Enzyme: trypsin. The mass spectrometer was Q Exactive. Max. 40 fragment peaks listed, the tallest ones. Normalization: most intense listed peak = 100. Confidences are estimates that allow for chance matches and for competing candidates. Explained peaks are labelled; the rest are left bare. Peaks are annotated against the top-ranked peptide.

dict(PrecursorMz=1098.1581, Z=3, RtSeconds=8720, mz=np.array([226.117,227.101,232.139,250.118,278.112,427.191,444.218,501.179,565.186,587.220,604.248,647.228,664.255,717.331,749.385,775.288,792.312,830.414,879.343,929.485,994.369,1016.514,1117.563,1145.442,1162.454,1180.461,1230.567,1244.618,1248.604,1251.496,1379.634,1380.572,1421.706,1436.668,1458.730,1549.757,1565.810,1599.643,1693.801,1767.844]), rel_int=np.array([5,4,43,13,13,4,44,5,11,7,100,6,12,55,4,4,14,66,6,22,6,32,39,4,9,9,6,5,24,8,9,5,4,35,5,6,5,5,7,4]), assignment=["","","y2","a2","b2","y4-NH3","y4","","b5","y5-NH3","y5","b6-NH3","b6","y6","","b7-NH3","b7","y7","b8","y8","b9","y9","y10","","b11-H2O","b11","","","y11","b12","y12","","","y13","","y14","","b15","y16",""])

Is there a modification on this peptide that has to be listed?
Yes, carbamidomethylation on C27.

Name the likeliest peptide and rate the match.
NYDGDVQSDSVAQGYGSLGMMTSVLIC(cam)PDGR
Match probability: 99%
Close rivals: none close

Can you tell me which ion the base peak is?
The peak at m/z 604.248 comes from y5, that is, the last 5 residues (CPDGR), charge 1+.